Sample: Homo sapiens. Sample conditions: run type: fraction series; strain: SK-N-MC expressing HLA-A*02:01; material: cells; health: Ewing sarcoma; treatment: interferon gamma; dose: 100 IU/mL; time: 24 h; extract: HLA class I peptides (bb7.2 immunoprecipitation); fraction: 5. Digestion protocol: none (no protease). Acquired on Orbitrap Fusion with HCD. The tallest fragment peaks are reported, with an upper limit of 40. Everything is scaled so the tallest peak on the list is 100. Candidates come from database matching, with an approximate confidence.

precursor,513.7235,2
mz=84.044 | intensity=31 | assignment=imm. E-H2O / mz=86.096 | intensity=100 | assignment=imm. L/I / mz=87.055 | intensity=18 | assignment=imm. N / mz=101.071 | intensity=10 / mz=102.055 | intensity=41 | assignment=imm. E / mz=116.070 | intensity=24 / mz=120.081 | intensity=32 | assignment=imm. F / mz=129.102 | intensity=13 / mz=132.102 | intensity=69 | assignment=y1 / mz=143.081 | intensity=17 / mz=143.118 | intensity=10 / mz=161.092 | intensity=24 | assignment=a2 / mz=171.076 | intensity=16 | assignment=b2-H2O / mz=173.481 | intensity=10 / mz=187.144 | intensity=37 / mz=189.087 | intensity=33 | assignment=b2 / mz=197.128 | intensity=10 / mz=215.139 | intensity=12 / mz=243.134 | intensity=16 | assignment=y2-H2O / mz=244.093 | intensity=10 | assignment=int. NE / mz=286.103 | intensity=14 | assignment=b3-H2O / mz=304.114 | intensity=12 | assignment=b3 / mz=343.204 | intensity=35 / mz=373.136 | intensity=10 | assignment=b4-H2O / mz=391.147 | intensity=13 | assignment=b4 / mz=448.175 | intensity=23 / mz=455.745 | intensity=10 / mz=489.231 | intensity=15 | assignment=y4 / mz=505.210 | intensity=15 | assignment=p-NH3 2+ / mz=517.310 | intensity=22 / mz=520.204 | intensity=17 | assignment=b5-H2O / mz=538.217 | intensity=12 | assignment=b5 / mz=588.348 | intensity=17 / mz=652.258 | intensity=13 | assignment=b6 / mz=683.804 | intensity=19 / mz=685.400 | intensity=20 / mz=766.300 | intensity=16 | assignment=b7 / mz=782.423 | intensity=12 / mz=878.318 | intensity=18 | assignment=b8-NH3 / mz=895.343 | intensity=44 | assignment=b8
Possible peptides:
* STDSFNNEL	0.99
Modified residues: none; Chemical formula: C42H63N11O19; Monoisotopic mass: 1025.4302 Da; Precursor error: +2.2 ppm; Explained intensity: 66%; Backbone bonds with an ion: 7 of 8; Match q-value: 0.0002; Protein: SWI/SNF-related matrix-associated actin-dependent regulator of chromatin subfamily E member 1 (SMARCE1, Q969G3); Protein positions: 262-270; Organism: Homo sapiens; Observed mass: 1025.432 Da